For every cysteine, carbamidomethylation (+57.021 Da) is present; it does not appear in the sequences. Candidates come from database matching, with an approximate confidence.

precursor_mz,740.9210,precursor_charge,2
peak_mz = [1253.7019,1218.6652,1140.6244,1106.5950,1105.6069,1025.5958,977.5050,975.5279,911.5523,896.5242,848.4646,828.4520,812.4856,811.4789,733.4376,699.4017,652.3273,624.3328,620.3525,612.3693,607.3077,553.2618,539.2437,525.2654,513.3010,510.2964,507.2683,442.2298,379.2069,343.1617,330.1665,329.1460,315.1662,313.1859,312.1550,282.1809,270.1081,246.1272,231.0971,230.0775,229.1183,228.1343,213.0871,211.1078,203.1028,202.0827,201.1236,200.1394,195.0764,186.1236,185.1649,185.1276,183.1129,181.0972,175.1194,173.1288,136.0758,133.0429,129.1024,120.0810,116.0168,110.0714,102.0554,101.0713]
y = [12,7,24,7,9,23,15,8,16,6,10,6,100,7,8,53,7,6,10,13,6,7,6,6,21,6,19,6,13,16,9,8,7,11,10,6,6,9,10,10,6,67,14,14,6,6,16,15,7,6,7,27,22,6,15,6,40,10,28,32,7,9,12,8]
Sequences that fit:
1) LNLDNVISVSIGAR(+10.01) [confident]
Modified residues: a heavy SILAC label on R14 | Chemical formula: C57[13C]6H111N15[15N]4O21 | Theoretical neutral mass: 1479.8285 Da | Share of listed intensity explained: 55% | Bond coverage: 10 of 13 | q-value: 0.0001 | From protein: Probable ATP-dependent RNA helicase DDX52 (DDX52, Q9Y2R4) | Neutral mass: 1479.827 Da
What each peak is:
ion	m/z
y8	812.4856
b2	228.1343
y7	699.4017
y1	185.1276
y11	1140.6244
y10	1025.5958
IS-H2O internal	183.1129
y5	513.3010
y9	911.5523
NLD internal	343.1617
IS internal	201.1236
a2	200.1394
b2-NH3	211.1078
y6	612.3693
y12	1253.7019
y3	313.1859
DN internal	230.0775
DNV internal	329.1460
b6-NH3	652.3273
b5-NH3	553.2618
LD internal	229.1183
LDNV internal	442.2298
DN-CO internal	202.0827
IS-CO internal	173.1288

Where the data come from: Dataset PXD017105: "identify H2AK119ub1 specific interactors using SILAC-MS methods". The specimen is from Homo sapiens. Experimental condition: strain: HEK293T; material: nuclear extract pull-down; extract: mononucleosome pull-down, in-gel digest; bait: H2AK119ub1 mononucleosome and unmodified H2A mononucleosome mixed. Protein cleavage by trypsin. The mass spectrometer used was Q Exactive, with HCD as the fragmentation method.